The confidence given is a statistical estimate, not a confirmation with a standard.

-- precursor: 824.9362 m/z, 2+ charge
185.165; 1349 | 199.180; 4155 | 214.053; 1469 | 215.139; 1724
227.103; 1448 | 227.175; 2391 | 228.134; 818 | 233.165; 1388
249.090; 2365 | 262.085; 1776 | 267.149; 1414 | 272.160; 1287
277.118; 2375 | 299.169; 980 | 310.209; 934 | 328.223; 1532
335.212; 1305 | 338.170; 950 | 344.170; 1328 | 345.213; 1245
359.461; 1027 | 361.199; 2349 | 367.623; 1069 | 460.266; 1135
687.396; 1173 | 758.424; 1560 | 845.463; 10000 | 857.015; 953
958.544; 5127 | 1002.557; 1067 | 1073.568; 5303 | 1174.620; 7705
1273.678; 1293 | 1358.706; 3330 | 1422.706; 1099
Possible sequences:
#1 IITM(+15.99)TDISANLVWR	99%
Elemental formula: C73H121N19O22S
Error: -4.6 ppm
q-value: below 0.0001
Neutral mass: 1647.858 Da
Stretches of unproven order: N10-L11, W13-R14
Fragment annotation:
185.165; 1349 none | 199.180; 4155 a_2 | 214.053; 1469 none | 215.139; 1724 internal IT
227.103; 1448 none | 227.175; 2391 b_2 | 228.134; 818 internal NL | 233.165; 1388 none
249.090; 2365 internal TM(+15.99) | 262.085; 1776 none | 267.149; 1414 none | 272.160; 1287 internal ISA
277.118; 2375 none | 299.169; 980 internal ANL | 310.209; 934 b_3-H2O | 328.223; 1532 b_3
335.212; 1305 none | 338.170; 950 none | 344.170; 1328 y_2-NH3 | 345.213; 1245 none
359.461; 1027 none | 361.199; 2349 y_2 | 367.623; 1069 none | 460.266; 1135 y_3
687.396; 1173 y_5 | 758.424; 1560 y_6 | 845.463; 10000 y_7 | 857.015; 953 none
958.544; 5127 y_8 | 1002.557; 1067 none | 1073.568; 5303 y_9 | 1174.620; 7705 y_10
1273.678; 1293 none | 1358.706; 3330 y_12-CH4SO | 1422.706; 1099 y_12

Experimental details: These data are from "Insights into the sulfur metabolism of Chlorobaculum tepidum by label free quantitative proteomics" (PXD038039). Sample organism: Chlorobaculum tepidum TLS. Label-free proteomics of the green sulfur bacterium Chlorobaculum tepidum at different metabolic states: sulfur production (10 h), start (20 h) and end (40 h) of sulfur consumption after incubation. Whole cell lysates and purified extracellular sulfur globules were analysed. Sample conditions: material: whole cell lysate; time: 20 hours post incubation. Enzyme: trypsin. Precursors were fragmented using HCD.